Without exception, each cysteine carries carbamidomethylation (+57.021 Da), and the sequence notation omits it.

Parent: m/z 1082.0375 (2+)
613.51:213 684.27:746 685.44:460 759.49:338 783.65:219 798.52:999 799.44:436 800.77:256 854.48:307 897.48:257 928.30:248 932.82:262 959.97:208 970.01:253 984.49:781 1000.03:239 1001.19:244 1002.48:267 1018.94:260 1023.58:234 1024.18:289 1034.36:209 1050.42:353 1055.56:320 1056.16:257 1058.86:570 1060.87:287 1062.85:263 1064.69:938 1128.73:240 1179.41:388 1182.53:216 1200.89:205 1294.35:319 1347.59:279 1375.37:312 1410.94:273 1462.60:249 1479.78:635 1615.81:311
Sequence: M[+15.9949]NASQTESTAAASVNPGEILR
Match probability: 0.90
Chemical formula: C87H147N27O35S; Bond coverage: 6 of 20; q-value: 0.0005; Measured neutral mass: 2162.060 Da; Residues whose order the peaks leave open: M1-Q5, T6-A11, P16-R21
Peak labels: y6 at 684.27, y7 at 798.52, y8 at 897.48, y9 at 984.49, y10 at 1055.56, y16 at 1615.81, b12 at 1179.41, b15 at 1479.78, b14-H2O at 1347.59, b15-NH3 at 1462.60, y7 isotope at 799.44

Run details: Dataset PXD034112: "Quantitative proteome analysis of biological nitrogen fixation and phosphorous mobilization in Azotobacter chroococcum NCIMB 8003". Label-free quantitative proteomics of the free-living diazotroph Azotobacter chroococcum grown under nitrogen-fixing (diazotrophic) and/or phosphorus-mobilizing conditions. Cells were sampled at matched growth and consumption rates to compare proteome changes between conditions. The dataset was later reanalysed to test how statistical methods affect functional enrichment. Protease for the digest: trypsin. Fragmentation was carried out by CID, with Orbitrap Fusion as the instrument. Expect fragment mass errors of up to 0.5 m/z.